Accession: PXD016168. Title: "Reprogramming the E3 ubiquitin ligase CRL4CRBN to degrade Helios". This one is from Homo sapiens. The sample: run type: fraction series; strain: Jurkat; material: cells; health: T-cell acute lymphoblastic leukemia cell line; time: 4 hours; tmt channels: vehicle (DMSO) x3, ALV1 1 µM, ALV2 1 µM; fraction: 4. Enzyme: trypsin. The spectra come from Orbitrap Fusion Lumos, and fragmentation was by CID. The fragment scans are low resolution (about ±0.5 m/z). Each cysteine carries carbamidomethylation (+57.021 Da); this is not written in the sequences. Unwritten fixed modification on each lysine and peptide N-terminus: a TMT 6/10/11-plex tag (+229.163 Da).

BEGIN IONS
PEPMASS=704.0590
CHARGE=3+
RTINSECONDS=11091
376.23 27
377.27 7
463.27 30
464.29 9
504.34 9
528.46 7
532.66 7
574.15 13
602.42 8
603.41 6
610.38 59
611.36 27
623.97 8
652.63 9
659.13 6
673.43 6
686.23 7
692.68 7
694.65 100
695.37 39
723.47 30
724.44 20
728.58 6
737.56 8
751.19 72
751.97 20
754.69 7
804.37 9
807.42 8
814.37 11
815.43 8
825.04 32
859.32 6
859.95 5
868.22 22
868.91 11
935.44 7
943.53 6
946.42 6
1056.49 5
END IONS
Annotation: y1 +K (376.23), y2 +S (463.27), y3 +F (610.38), y4 +I (723.47), b5 (814.37), b10++ (694.65), b11++ +I (751.19), b13++ +FS (868.22), y1 13C (377.27), y2 13C (464.29), y3 13C (611.36)
Assignment: EDQVIQLM[+15.9949]NAIFSK
Confidence in the match: secure
Could also be: n/a
Theoretical neutral mass: 2109.1546 Da; Error: +0.3 ppm; Share of listed intensity explained: 57%; Backbone bonds with an ion: 5 of 13; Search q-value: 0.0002; Source protein: Dolichyl-diphosphooligosaccharide--protein glycosyltransferase subunit 2 (RPN2, P04844); Position in protein: 230-243; Taxon: Homo sapiens; Precursor neutral mass: 2109.155 Da